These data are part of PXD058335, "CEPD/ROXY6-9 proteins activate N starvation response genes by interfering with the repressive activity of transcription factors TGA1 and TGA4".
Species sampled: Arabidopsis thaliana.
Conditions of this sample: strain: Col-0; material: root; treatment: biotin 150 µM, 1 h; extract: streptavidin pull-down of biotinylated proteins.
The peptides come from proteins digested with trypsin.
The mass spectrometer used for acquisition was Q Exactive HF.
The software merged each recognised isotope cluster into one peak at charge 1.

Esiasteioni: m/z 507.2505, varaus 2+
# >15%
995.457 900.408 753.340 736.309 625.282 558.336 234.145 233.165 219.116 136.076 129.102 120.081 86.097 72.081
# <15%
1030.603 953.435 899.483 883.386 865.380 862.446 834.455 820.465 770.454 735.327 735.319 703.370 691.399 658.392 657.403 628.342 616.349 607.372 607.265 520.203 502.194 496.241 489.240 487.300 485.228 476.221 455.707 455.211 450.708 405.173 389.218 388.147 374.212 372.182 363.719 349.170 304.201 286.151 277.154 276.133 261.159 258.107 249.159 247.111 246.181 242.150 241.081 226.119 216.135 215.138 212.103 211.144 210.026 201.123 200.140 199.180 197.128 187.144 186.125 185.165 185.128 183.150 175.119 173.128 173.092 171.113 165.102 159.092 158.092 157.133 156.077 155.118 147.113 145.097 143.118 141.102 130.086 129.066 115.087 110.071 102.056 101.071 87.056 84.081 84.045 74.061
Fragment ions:
84.045  E-H2O immonium
84.081  K-NH3 immonium
86.097  L/I immonium
101.071  Q immonium
102.056  E immonium
120.081  F immonium
129.102  y1-H2O
130.086  y1-NH3
147.113  y1
216.135  y2-H2O
233.165  a2
234.145  y2
258.107  internal QE
261.159  b2
276.133  internal FQ
349.170  y3
389.218  b3
450.708  y7(2+)
496.241  y4
520.203  internal QEFD
625.282  y5
735.327  y6-H2O
736.309  y6-NH3
753.340  y6
883.386  y7-NH3
900.408  y7
Plausible peptides: {"LFQEFDSK": "very strong, 99%"}
PTMs: none
Formula: C47H68N10O15
Theoretical neutral mass: 1012.4866 Da
Precursor mass error: -0.1 ppm
Share of listed intensity explained: 59%
Stretches of unproven order: none